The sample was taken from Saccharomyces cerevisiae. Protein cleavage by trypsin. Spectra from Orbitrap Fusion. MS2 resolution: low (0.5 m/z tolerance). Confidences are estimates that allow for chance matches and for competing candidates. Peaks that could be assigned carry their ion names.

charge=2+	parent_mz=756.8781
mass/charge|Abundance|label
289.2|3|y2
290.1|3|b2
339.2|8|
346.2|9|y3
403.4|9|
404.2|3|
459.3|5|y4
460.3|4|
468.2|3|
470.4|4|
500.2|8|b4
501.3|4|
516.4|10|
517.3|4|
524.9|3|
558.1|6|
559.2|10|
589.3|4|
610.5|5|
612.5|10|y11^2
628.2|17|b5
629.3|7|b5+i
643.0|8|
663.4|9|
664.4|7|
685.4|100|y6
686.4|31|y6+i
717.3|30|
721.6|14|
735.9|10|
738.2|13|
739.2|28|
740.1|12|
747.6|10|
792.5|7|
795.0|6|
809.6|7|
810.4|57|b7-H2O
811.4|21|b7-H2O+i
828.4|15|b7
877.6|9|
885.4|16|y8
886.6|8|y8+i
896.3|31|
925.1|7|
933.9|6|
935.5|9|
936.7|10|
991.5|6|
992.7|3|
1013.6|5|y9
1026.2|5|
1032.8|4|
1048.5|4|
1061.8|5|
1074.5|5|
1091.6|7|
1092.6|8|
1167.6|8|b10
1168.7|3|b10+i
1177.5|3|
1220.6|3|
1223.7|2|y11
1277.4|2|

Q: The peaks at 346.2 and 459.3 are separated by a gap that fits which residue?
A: Gap: 113.1 | Match: leucine or isoleucine (L/I) | Residue mass: 113.1

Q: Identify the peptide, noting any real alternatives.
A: [+27.9949]-NM[+15.9949]PLQSIPEIGNR [90%]

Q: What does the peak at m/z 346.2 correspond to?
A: m/z 346.2 is due to y3, that is, the last 3 residues (GNR), charge 1+.

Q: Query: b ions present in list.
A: b2, b4, b5, b7 and b10.